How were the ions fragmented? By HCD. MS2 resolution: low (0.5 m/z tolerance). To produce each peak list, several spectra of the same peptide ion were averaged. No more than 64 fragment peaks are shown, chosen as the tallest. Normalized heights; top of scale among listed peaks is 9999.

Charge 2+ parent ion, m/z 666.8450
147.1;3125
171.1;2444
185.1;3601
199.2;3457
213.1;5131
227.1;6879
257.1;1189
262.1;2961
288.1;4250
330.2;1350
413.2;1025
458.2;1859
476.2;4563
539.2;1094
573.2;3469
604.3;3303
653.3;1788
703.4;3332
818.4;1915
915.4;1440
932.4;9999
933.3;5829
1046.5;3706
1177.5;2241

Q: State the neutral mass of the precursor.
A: Result 1331.675 Da; calc: (m/z − 1.00728) × 2.

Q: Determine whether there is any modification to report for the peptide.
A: No, there is none to report.

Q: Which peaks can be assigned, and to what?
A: {"y(1) +K": 147.1, "y(2) +D": 262.1, "y(4) +TL": 476.2, "y(5) +Q": 604.3, "y(6) +V": 703.4, "y(8) +DN": 932.4, "b(3) +GVM": 288.1, "y(4)-18": 458.2, "y(8)-17": 915.4, "y(8) M+1": 933.3}

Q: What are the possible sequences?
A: GVMLDNVQTLDK [99%]